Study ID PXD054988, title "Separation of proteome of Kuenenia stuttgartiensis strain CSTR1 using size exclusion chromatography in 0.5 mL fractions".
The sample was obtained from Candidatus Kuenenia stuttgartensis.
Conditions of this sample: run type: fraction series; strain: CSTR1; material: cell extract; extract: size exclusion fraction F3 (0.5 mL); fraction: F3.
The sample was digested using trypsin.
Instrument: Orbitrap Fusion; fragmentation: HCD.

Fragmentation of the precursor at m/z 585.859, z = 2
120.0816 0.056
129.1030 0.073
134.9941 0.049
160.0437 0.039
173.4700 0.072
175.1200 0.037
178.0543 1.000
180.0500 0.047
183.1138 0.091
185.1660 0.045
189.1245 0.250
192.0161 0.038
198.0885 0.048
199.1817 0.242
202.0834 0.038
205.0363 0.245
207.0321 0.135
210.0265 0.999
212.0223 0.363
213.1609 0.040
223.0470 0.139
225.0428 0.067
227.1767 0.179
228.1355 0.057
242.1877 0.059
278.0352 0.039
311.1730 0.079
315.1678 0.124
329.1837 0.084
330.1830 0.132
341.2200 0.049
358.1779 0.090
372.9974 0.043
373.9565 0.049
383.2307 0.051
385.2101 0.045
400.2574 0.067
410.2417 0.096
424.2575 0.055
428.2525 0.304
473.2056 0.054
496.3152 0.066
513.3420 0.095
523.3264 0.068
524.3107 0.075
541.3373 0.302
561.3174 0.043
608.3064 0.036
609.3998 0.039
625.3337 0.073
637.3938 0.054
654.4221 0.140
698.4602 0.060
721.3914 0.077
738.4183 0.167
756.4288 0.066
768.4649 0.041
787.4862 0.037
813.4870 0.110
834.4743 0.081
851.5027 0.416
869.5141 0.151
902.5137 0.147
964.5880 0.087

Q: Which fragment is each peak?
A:
b9-H2O: 851.5027
b4: 428.2525
b5: 541.3373
y2: 189.1245
a2: 199.1817
b2: 227.1767
b9: 869.5141
b6: 654.4221
internal ISN: 315.1678
b4-H2O: 410.2417
a5: 513.3420
b10-H2O: 964.5880
internal LGGT: 329.1837
b5-NH3: 524.3107
b5-H2O: 523.3264
a4: 400.2574
internal LGG: 228.1355
b6-NH3: 637.3938
internal NIL: 341.2200
b8: 768.4649

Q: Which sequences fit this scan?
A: IISNILGGTLVA, 99%